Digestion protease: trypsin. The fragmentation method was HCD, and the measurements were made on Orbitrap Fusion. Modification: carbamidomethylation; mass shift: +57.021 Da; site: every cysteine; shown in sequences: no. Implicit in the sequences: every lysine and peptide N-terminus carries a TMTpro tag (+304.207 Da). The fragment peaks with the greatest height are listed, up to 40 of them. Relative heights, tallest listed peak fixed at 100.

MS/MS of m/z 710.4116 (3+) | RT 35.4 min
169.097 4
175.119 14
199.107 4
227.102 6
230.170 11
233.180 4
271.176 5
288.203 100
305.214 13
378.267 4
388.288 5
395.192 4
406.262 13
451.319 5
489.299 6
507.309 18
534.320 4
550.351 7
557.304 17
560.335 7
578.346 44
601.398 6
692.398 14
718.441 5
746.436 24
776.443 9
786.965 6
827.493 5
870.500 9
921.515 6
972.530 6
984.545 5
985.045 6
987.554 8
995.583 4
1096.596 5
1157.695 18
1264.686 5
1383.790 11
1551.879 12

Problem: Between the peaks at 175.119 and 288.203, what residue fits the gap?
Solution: Peak-to-peak difference 113.084; matches leucine or isoleucine (L/I), residue mass 113.084.

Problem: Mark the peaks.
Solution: y1 +R = 175.12, y2 +L = 288.20, y5 +PGD = 557.30, y8 +PAK = 1157.70, y10 +PE = 1383.79, y10++ = 692.40, y12 +PA = 1551.88, y12++ = 776.44, b1 +T = 406.26, b2 +T = 507.31, b3 +A = 578.35, b5 +PA = 746.44, b7 +PE = 972.53, b10++ +PAK = 786.97, b13++ +PGD = 921.52, y2-NH3 = 271.18, b2-H2O = 489.30, b3-H2O = 560.34, a1 = 378.27, a3 = 550.35, a5 = 718.44, int(AP) = 169.10, int(PE-CO) = 199.11, int(PE) = 227.10, int(PAPE) = 395.19, int(PAK) = 601.40, int(PEPAK) = 827.49, int(PAKPGD) = 870.50, whole tag = 305.21

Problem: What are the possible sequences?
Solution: TTAPAPEPAKPGDLR (prob. 0.99)

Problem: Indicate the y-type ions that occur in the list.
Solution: y1, y2, y5, y8, y10 and y12.

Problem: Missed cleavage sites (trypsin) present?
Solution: No site was missed.

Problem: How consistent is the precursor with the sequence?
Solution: -0.4 ppm, based on a calculated m/z of 710.4119.